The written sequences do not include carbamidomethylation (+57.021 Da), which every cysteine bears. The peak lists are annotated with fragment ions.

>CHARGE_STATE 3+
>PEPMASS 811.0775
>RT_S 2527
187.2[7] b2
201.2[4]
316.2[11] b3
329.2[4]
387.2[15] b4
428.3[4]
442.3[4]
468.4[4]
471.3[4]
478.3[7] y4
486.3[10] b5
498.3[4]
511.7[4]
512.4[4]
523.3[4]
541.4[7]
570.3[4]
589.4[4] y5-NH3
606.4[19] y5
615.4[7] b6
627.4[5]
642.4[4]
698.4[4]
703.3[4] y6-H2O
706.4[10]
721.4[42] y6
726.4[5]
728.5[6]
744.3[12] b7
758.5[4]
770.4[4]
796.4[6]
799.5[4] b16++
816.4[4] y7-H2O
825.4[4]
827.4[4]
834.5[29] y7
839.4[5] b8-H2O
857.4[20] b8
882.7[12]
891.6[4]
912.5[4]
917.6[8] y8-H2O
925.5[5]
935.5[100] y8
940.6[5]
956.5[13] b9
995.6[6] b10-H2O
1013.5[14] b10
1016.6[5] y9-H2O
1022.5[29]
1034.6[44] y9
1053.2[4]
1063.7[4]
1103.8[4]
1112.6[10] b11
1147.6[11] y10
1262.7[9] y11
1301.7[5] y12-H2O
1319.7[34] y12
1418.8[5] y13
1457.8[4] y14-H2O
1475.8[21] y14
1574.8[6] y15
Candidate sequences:
  DAEAVEELVGVGDLVTLDQTTTR | 99%
Modified residues: none
Precursor error: -0.8 ppm
Matched intensity: 74%
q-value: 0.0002
Measured neutral mass: 2430.211 Da
Order not shown by the fragments: D1-A2, T20-R23

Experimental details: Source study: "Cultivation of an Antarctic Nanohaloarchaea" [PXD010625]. Sample details: run type: fraction series; organism: Candidatus Nanohaloarchaeum antarcticus with Halorubrum lacusprofundi (enrichment co-culture); material: cells (whole cell protein extract); extract: SDS-PAGE gel slice, in-gel trypsin digest; fraction: gel slice below 52 kDa. enzyme=trypsin. Tandem mass spectra were obtained on Orbitrap Fusion Lumos. The fragment scans are low resolution (about ±0.5 m/z).